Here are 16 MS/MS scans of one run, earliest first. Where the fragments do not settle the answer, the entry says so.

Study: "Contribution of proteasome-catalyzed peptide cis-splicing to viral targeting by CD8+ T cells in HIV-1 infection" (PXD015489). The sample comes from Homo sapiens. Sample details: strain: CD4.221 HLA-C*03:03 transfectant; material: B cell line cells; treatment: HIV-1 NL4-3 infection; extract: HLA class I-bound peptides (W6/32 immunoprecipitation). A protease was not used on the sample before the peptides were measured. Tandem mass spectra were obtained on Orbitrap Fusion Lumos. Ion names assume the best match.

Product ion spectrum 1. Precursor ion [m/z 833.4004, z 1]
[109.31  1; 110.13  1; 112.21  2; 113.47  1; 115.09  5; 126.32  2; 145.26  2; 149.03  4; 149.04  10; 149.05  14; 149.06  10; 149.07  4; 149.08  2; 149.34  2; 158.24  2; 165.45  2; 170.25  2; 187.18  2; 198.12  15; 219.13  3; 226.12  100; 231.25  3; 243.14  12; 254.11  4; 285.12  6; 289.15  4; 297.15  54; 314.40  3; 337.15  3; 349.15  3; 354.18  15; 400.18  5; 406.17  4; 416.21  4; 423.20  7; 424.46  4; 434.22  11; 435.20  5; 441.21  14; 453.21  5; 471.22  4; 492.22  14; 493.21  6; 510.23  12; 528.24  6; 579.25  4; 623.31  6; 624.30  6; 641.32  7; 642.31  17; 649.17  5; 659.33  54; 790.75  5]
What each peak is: 219.13 = y2 | 297.15 = PQA internal | 354.18 = PQAG internal | 400.18 = b4 | 416.21 = y5-H2O | 434.22 = y5 | 441.21 = PQAGS internal | 453.21 = b5-H2O | 471.22 = b5 | 510.23 = b6-H2O | 528.24 = b6 | 641.32 = y7-H2O | 642.31 = y7-NH3 | 659.33 = y7
Putative peptide: SSPQAGSSL
Estimated confidence: 0.95
PTMs: none; Formula: C33H56N10O15; Intensity explained: 42%; Cleavages seen: 5 of 8; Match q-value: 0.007

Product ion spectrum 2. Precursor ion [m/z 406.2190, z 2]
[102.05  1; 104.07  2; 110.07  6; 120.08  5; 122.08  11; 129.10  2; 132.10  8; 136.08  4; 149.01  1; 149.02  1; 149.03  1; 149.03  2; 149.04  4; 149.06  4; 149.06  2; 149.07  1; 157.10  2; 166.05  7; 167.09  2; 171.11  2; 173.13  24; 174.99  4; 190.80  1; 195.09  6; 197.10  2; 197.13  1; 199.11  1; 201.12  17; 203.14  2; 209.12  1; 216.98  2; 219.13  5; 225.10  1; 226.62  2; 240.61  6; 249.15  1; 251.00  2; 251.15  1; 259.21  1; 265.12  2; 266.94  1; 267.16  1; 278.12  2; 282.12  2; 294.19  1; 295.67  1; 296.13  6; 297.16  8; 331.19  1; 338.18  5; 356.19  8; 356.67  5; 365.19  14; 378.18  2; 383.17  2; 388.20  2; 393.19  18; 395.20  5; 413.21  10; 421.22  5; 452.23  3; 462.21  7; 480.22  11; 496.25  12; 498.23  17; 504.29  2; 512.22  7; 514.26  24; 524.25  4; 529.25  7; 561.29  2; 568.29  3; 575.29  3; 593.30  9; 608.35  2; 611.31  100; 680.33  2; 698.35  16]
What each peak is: 110.07 = imm. H | 132.10 = y1 | 167.09 = GH-CO internal | 171.11 = PT-CO internal | 173.13 = a2 | 195.09 = GH internal | 199.11 = PT internal | 201.12 = b2 | 219.13 = y2 | 225.10 = HS internal | 278.12 = TGH-H2O internal | 282.12 = GHS internal | 296.13 = TGH internal | 297.16 = b6²⁺ | 338.18 = y3-H2O | 356.19 = y3 | 383.17 = TGHS internal | 393.19 = PTGH internal | 395.20 = y4-H2O | 413.21 = y4 | 480.22 = PTGHS internal | 496.25 = y5-H2O | 514.26 = y5 | 575.29 = b6-H2O | 593.30 = b6 | 611.31 = y6 | 680.33 = b7 | 698.35 = y7
Putative peptide: ISPTGHSL
Estimated confidence: 0.98
PTMs: none; Formula: C35H58N10O12; Intensity explained: 65%; Cleavages seen: 7 of 7; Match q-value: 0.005

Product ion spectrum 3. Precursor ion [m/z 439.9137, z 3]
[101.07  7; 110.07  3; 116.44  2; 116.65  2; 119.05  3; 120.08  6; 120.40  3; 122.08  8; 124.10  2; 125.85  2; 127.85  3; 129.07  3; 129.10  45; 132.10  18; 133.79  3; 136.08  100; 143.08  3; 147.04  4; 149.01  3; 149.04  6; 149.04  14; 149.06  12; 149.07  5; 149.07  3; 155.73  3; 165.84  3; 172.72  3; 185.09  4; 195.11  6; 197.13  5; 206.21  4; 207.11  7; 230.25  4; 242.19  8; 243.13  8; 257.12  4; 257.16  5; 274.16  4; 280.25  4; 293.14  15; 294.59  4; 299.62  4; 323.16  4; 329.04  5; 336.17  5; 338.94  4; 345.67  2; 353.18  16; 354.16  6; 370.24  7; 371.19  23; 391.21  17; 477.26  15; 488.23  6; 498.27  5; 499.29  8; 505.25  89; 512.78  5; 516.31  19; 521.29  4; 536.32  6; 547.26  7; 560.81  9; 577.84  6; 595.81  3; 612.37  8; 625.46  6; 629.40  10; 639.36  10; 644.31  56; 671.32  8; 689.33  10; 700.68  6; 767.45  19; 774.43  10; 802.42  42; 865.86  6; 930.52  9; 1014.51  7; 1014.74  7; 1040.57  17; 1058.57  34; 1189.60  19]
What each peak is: 101.07 = imm. Q | 132.10 = y1 | 136.08 = imm. Y | 185.09 = PS internal | 207.11 = a2 | 242.19 = LK internal | 243.13 = y2-NH3 | 257.12 = QQ internal | 257.16 = KQ internal | 293.14 = b5-NH3²⁺ | 336.17 = b6-H2O²⁺ | 370.24 = LKQ internal | 371.19 = y3-NH3 | 391.21 = b3 | 477.26 = a4 | 488.23 = b4-NH3 | 499.29 = y4-NH3 | 505.25 = b4 | 516.31 = y4 | 612.37 = y5-NH3 | 629.40 = y5 | 671.32 = b6-H2O | 689.33 = b6 | 774.43 = a7 | 802.42 = b7 | 930.52 = b8 | 1040.57 = b9-H2O | 1058.57 = b9
Putative peptide: YARNPSLKQQL
Estimated confidence: 0.99
PTMs: none; Formula: C58H96N18O17; Intensity explained: 56%; Cleavages seen: 7 of 10; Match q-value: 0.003

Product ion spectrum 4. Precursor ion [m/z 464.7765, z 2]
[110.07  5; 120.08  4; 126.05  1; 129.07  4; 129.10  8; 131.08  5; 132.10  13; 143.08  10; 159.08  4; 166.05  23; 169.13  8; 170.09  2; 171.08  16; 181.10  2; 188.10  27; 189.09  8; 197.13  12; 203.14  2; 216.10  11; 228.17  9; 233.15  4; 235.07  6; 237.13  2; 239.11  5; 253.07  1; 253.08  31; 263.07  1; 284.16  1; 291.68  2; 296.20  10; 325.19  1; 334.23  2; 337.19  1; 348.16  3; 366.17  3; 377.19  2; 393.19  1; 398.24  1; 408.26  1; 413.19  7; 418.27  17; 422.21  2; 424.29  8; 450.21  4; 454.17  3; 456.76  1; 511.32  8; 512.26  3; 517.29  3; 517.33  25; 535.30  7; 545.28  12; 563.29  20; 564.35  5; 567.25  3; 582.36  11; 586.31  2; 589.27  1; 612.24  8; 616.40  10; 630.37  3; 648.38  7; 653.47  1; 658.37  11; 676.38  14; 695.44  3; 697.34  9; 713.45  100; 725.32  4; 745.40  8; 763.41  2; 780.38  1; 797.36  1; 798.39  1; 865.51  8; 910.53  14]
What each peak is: 132.10 = y1 | 188.10 = a2 | 203.14 = y2 | 216.10 = b2 | 296.20 = PVV internal | 418.27 = y4 | 424.29 = PVVK internal | 511.32 = PVVKS internal | 517.33 = y5 | 582.36 = PVVKSA internal | 616.40 = y6 | 695.44 = y7-H2O | 713.45 = y7
Putative peptide: NTPVVKSAL
Estimated confidence: 0.98
PTMs: none; Formula: C41H73N11O13; Intensity explained: 41%; Cleavages seen: 6 of 8; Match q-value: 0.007

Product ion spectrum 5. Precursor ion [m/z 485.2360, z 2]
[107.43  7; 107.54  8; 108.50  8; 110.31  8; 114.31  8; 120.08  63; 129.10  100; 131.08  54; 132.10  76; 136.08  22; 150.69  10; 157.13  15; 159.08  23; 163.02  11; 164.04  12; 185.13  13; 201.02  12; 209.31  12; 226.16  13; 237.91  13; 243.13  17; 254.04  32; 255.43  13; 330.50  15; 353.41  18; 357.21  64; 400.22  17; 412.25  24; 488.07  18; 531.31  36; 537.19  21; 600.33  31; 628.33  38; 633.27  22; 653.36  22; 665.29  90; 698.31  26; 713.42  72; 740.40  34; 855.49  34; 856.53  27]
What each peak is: no ion series assigned
Putative peptide: unidentified

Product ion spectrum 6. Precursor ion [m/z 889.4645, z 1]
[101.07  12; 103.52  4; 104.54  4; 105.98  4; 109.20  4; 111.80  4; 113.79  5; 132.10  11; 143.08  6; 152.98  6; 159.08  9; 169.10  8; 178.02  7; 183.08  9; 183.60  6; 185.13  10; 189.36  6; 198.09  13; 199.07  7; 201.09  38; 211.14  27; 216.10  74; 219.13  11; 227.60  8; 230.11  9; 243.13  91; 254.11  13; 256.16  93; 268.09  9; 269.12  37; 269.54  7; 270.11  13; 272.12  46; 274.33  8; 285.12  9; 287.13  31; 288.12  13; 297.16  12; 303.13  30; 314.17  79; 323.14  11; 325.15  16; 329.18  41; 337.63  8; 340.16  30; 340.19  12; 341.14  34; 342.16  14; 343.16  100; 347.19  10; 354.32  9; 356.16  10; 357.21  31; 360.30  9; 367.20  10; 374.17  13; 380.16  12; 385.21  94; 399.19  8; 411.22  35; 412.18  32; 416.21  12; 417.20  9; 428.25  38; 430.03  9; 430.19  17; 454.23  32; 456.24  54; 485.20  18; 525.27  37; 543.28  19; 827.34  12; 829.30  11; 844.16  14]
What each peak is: 101.07 = imm. Q | 132.10 = y1 | 143.08 = b2 | 219.13 = y2 | 256.16 = b3 | 269.12 = ASQ-H2O internal | 270.11 = EAS-H2O internal | 285.12 = SQS-H2O internal | 287.13 = ASQ internal | 288.12 = EAS internal | 303.13 = SQS internal | 314.17 = AIE internal | 329.18 = y3-H2O | 347.19 = y3 | 357.21 = a4 | 367.20 = b4-H2O | 374.17 = ASQS internal | 385.21 = b4 | 416.21 = y4-H2O | 417.20 = y4-NH3 | 428.25 = a5 | 456.24 = b5 | 525.27 = b6-H2O | 543.28 = b6
Putative peptide: AAIEASQSL
Estimated confidence: 0.90
Lower-ranked matches: ALEAASLSQ - 0.05
More than one peptide fits the precursor and some of the fragments.
PTMs: none; Formula: C37H64N10O15; Intensity explained: 44%; Cleavages seen: 7 of 8; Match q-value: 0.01

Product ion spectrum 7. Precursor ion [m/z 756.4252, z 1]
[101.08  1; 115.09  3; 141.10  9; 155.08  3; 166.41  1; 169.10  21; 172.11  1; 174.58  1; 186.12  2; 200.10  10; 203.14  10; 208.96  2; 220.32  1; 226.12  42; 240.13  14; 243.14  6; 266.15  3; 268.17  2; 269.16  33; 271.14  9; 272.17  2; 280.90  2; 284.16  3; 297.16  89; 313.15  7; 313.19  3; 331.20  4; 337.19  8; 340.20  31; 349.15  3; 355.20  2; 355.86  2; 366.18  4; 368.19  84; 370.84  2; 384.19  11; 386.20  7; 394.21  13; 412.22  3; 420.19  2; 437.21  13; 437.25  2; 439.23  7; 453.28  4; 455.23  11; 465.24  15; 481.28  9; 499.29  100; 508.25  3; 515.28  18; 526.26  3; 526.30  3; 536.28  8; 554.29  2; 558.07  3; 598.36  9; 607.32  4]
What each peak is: 141.10 = a2 | 169.10 = b2 | 200.10 = AQ internal | 203.14 = y2 | 269.16 = a3 | 271.14 = AQA internal | 297.16 = b3 | 340.20 = a4 | 368.19 = b4 | 386.20 = QASV internal | 437.21 = b5-H2O | 455.23 = b5 | 526.30 = a6 | 536.28 = b6-H2O | 554.29 = b6 | 607.32 = b7-H2O
Putative peptide: PAQASVAL
Estimated confidence: 0.85
Lower-ranked matches: other - 0.15
PTMs: none; Formula: C33H57N9O11; Intensity explained: 51%; Cleavages seen: 5 of 7; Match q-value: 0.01

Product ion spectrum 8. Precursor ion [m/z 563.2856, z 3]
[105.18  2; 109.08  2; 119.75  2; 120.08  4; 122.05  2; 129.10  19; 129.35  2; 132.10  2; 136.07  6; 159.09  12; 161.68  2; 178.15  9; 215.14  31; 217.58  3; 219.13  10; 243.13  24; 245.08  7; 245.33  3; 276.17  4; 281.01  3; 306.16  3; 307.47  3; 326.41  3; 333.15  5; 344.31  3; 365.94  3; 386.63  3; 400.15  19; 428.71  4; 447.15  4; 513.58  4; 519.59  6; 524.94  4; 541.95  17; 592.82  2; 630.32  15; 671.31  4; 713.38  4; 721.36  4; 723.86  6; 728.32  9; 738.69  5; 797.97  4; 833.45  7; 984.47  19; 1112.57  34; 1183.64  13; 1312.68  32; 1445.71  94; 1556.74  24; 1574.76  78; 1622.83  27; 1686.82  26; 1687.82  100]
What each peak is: 120.08 = imm. F | 159.09 = imm. W | 215.14 = a2 | 243.13 = b2 | 245.08 = y2-H2O | 276.17 = FK internal | 400.15 = y3 | 428.71 = y8²⁺ | 630.32 = y12²⁺ | 713.38 = b13²⁺ | 728.32 = y7 | 984.47 = y10 | 1112.57 = y11 | 1445.71 = y13 | 1556.74 = y14-H2O | 1574.76 = y14
Putative peptide: IEWFKGAKGSALHED
Estimated confidence: 0.99
PTMs: none; Formula: C77H114N20O23; Intensity explained: 52%; Cleavages seen: 9 of 14; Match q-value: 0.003

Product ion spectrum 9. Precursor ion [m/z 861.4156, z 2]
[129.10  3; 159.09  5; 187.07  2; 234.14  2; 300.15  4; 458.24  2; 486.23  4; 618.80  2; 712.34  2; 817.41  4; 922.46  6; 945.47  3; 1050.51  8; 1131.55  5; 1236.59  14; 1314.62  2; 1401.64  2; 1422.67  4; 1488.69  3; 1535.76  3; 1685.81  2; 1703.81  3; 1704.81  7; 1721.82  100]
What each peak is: 159.09 = imm. W | 187.07 = b2 | 234.14 = y2 | 300.15 = b3 | 458.24 = a4 | 486.23 = b4 | 618.80 = y11²⁺ | 922.46 = y9 | 1050.51 = y10 | 1236.59 = y11 | 1314.62 = b11 | 1401.64 = b12 | 1422.67 = y12 | 1488.69 = b13 | 1535.76 = y13 | 1721.82 = precursor
Putative peptide: GELWWQAERASSSKS
Estimated confidence: 0.99
PTMs: none; Formula: C75H112N22O25; Intensity explained: 85%; Cleavages seen: 8 of 14; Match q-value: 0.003

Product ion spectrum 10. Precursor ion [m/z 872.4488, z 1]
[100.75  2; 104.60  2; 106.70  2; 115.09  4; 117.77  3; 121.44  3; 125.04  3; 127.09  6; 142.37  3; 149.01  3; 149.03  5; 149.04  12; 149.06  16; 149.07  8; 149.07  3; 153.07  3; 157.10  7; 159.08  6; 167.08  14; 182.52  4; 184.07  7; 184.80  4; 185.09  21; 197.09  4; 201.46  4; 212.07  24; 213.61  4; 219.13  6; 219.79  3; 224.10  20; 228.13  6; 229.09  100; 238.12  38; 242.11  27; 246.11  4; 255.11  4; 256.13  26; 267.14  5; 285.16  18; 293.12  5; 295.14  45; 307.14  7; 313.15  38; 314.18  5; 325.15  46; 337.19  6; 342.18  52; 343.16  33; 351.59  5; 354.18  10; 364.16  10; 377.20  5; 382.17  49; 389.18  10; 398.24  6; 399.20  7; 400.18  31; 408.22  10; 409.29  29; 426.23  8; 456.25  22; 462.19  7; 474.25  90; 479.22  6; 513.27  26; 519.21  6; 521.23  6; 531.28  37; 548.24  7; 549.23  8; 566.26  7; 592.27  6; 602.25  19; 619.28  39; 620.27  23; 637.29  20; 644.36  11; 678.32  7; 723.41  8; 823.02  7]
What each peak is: 219.13 = y2 | 224.10 = GPS-H2O internal | 229.09 = b2 | 238.12 = PSA-H2O internal | 242.11 = GPS internal | 246.11 = SAS internal | 256.13 = PSA internal | 285.16 = NLG internal | 313.15 = GPSA internal | 314.18 = a3 | 342.18 = b3 | 343.16 = PSAS internal | 377.20 = y4 | 382.17 = b4-NH3 | 399.20 = b4 | 456.25 = y5-H2O | 474.25 = y5 | 479.22 = b5-NH3 | 513.27 = y6-H2O | 531.28 = y6 | 566.26 = b6-NH3 | 637.29 = b7-NH3 | 644.36 = y7
Putative peptide: NNLGPSASL
Estimated confidence: 0.95
PTMs: none; Formula: C36H61N11O14; Intensity explained: 53%; Cleavages seen: 5 of 8; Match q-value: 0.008

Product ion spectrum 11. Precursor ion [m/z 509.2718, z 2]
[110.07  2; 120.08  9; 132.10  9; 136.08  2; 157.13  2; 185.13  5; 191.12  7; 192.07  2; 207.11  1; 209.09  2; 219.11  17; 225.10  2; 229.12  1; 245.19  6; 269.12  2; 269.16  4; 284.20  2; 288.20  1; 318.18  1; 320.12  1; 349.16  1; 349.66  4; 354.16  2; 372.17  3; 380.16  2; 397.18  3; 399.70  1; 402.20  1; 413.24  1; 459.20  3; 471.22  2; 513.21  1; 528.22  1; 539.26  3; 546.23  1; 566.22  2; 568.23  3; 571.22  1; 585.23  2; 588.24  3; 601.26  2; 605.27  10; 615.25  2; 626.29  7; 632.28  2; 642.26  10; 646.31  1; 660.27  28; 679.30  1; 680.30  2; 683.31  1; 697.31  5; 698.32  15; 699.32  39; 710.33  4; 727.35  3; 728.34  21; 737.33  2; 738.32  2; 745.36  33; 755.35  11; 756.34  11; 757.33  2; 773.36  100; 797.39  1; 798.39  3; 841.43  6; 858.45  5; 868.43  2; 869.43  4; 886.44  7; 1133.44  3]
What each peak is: 110.07 = imm. H | 120.08 = imm. F | 132.10 = y1 | 207.11 = a2 | 225.10 = SH internal | 245.19 = y2 | 354.16 = b3-H2O | 372.17 = b3 | 402.20 = SSNL internal | 459.20 = b4 | 528.22 = b5-H2O | 546.23 = b5 | 632.28 = a6 | 642.26 = b6-H2O | 660.27 = b6 | 745.36 = a7 | 755.35 = b7-H2O | 773.36 = b7 | 858.45 = a8 | 868.43 = b8-H2O | 886.44 = b8
Putative peptide: FSHSSNLIL
Estimated confidence: 0.95
PTMs: none; Formula: C46H72N12O14; Intensity explained: 51%; Cleavages seen: 6 of 8; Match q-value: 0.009

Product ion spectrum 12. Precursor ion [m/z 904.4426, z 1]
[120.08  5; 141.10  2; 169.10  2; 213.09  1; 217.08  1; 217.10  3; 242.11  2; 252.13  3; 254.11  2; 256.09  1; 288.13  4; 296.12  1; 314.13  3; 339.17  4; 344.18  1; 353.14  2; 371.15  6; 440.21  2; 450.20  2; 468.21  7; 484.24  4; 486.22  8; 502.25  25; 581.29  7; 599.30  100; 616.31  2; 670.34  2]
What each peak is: 120.08 = imm. F | 141.10 = AP-CO internal | 169.10 = AP internal | 217.08 = SE internal | 242.11 = PGS internal | 252.13 = PPG internal | 339.17 = PPGS internal | 371.15 = PGSE internal | 468.21 = PPGSE internal | 484.24 = y5-H2O | 502.25 = y5 | 581.29 = y6-H2O | 599.30 = y6 | 670.34 = y7
Putative peptide: FSAPPGSEL
Estimated confidence: 0.90
PTMs: none; Formula: C41H61N9O14; Intensity explained: 83%; Cleavages seen: 3 of 8; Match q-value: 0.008

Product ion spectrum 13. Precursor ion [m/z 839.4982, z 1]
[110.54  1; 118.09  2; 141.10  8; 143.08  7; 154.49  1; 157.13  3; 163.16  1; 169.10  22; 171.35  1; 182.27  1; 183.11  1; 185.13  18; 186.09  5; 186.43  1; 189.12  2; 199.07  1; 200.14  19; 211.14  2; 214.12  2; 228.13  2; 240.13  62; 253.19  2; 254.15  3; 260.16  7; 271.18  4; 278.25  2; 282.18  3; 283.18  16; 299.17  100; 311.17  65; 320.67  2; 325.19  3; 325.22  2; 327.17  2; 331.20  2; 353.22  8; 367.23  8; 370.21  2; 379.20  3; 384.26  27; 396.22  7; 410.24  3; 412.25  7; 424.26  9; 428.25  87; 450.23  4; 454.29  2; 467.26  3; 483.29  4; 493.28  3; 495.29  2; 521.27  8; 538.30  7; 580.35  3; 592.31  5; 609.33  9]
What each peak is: 118.09 = y1 | 157.13 = a2 | 185.13 = b2 | 189.12 = y2 | 214.12 = AAA internal | 240.13 = PAA internal | 260.16 = y3 | 271.18 = a3 | 282.18 = IPA internal | 299.17 = b3 | 311.17 = PAAA internal | 325.19 = NIP internal | 331.20 = y4 | 353.22 = IPAA internal | 384.26 = a4 | 396.22 = ANIP internal | 412.25 = b4 | 428.25 = y5
Putative peptide: IANIPAAAV
Estimated confidence: 0.95
PTMs: none; Formula: C38H66N10O11; Intensity explained: 70%; Cleavages seen: 7 of 8; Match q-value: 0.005

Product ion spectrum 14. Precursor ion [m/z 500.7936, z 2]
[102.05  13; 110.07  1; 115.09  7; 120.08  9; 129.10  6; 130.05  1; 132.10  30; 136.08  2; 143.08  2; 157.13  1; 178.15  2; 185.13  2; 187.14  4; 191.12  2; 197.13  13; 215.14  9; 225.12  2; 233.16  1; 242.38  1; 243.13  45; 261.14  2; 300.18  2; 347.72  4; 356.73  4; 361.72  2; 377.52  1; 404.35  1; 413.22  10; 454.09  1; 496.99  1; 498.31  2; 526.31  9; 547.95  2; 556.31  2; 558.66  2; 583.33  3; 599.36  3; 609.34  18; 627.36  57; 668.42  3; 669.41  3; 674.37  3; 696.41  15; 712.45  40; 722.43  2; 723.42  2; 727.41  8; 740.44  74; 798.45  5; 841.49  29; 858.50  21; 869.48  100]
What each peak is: 102.05 = imm. E | 115.09 = a2 | 132.10 = y1 | 143.08 = b2 | 187.14 = LT-CO internal | 197.13 = LT-H2O internal | 215.14 = LT internal | 243.13 = y2-H2O | 261.14 = y2 | 361.72 = b7-H2O²⁺ | 413.22 = b4 | 498.31 = a5 | 526.31 = b5 | 599.36 = a6 | 609.34 = b6-H2O | 627.36 = b6 | 712.45 = a7 | 722.43 = b7-H2O | 723.42 = b7-NH3 | 740.44 = b7 | 841.49 = a8 | 858.50 = y7 | 869.48 = b8
Putative peptide: AANRLTLEL
Estimated confidence: 0.98
PTMs: none; Formula: C43H77N13O14; Intensity explained: 84%; Cleavages seen: 6 of 8; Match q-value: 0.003

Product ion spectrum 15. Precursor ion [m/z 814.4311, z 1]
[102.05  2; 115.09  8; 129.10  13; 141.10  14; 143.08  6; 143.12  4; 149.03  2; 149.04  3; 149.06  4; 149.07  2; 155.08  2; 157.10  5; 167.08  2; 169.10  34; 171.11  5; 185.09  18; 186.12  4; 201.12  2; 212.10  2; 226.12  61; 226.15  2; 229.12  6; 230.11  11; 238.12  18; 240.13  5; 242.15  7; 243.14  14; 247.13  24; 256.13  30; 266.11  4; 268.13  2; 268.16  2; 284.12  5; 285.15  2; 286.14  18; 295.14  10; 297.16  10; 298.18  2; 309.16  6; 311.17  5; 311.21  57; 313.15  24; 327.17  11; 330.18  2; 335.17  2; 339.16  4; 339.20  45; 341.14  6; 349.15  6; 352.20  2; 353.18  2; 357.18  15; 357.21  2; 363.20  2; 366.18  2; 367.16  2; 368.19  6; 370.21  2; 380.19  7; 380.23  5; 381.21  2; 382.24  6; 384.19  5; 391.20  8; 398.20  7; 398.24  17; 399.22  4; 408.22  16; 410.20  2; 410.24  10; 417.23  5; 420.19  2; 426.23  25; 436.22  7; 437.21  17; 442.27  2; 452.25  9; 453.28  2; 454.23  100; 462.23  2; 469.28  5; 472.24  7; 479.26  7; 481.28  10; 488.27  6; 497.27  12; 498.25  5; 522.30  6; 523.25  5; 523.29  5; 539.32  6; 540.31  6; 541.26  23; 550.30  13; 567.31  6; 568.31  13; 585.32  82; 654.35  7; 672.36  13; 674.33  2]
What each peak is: 115.09 = a2 | 143.08 = b2 | 226.12 = PAG internal | 229.12 = y2-H2O | 230.11 = b3 | 238.12 = ASP-H2O internal | 242.15 = AGL internal | 247.13 = y2 | 256.13 = ASP internal | 286.14 = GLD internal | 309.16 = b4-H2O | 313.15 = SPAG internal | 327.17 = b4 | 339.20 = PAGL internal | 357.18 = AGLD internal | 370.21 = a5 | 380.19 = b5-H2O | 398.20 = b5 | 399.22 = y4-H2O | 417.23 = y4 | 437.21 = b6-H2O | 454.23 = PAGLD internal | 488.27 = y5 | 540.31 = a7 | 550.30 = b7-H2O | 567.31 = y6-H2O | 568.31 = b7 | 585.32 = y6 | 654.35 = y7-H2O | 672.36 = y7
Putative peptide: AASPAGLDL
Estimated confidence: 0.95
PTMs: none; Formula: C35H59N9O13; Intensity explained: 54%; Cleavages seen: 5 of 8; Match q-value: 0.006

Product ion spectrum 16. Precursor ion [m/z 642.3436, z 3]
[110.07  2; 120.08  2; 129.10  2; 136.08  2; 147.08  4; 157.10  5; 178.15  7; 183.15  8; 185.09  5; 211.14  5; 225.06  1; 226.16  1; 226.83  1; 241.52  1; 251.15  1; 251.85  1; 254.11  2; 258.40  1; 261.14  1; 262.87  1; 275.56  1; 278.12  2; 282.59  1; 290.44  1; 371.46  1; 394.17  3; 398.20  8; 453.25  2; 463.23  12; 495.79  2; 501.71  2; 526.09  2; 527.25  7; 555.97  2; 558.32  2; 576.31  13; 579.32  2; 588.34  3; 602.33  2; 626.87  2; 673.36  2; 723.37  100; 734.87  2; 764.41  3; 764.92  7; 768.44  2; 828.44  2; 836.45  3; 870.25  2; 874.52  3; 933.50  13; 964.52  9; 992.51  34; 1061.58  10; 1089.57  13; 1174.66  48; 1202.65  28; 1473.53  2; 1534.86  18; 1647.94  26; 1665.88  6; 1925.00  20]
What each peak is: 110.07 = imm. H | 120.08 = imm. F | 136.08 = imm. Y | 157.10 = a2 | 183.15 = PI-CO internal | 185.09 = b2 | 211.14 = PI internal | 226.16 = PK internal | 251.15 = HL internal | 254.11 = b3-H2O | 261.14 = y2 | 398.20 = y3 | 463.23 = PVEH internal | 527.25 = y4 | 576.31 = PVEHL internal | 673.36 = PIPVEH internal | 723.37 = y6 | 764.41 = b14²⁺ | 836.45 = y7 | 933.50 = y8 | 964.52 = a9 | 992.51 = b9 | 1061.58 = a10 | 1089.57 = b10 | 1174.66 = a11 | 1202.65 = b11 | 1925.00 = precursor
Putative peptide: SPSGPKKYFPIPVEHLE
Estimated confidence: 0.90
PTMs: none; Formula: C91H137N21O25; Intensity explained: 75%; Cleavages seen: 7 of 16; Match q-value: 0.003